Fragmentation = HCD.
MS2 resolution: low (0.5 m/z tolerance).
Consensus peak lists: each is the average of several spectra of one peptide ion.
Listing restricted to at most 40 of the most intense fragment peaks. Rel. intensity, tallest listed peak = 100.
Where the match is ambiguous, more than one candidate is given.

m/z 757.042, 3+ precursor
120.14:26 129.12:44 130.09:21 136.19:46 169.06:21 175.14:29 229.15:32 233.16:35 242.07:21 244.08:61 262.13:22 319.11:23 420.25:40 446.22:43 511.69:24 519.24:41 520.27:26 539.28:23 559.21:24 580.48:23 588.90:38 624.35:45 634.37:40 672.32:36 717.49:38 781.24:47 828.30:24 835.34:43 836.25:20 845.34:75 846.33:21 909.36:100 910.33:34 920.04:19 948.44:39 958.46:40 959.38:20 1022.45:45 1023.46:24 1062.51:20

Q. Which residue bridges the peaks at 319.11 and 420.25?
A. Peak-to-peak difference 101.14; matches threonine (T), residue mass 101.05.

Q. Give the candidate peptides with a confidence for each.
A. SDLKDLYINNAIQM[+15.9949]DVTGSR
Match confidence: very high
Not ruled out: nothing close

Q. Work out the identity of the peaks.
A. 909.36 is y8, 781.24 is y7, 136.19 is immonium Y, 1022.45 is y9, 624.35 is b11++, 835.34 is b7, 519.24 is y5, 634.37 is y6, 420.25 is y4, 948.44 is b8, 588.90 is b10++, 672.32 is b6, 910.33 is y8 isotope, 175.14 is y1, 511.69 is y9++, 1023.46 is y9 isotope, 559.21 is b5, 319.11 is y3, 262.13 is y2, 836.25 is b7 isotope, 1062.51 is b9

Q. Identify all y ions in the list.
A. y1, y2, y3, y4, y5, y6, y7, y8 and y9.

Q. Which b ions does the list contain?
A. b5, b6, b7, b8, b9, b10 and b11.